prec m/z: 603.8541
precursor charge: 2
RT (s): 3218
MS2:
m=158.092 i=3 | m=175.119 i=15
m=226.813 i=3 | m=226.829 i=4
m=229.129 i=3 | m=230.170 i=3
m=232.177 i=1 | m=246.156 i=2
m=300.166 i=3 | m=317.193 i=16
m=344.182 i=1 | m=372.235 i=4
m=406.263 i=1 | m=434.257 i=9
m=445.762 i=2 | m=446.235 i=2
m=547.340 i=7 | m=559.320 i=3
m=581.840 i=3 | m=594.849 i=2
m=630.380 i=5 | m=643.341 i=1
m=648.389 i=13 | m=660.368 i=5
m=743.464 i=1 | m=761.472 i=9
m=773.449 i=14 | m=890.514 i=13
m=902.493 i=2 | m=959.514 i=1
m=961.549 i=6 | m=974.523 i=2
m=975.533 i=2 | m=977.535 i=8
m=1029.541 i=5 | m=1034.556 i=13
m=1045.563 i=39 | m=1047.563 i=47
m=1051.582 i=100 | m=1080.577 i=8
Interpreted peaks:
y1-NH3	158.09
y1	175.12
y2-NH3	229.13
y2	246.16
y3-NH3	300.17
y3	317.19
internal TLE	344.18
a1	406.26
b1	434.26
y4	446.24
b2	547.34
y5	559.32
precursor-H2O(2+)	594.85
b3-H2O	630.38
y6-NH3	643.34
b3	648.39
y6	660.37
b4-H2O	743.46
b4	761.47
y7	773.45
b5	890.51
b6	961.55
Best hit: (+304.21)-EITLEAAR (99%)
Modified residues: a TMTpro tag on the N-terminus
Calculated monoisotopic mass: 1205.6940 Da
Share of listed intensity explained: 35%
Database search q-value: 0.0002
Precursor neutral mass: 1205.694 Da

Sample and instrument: Protease: trypsin. Acquired on Orbitrap Fusion Lumos.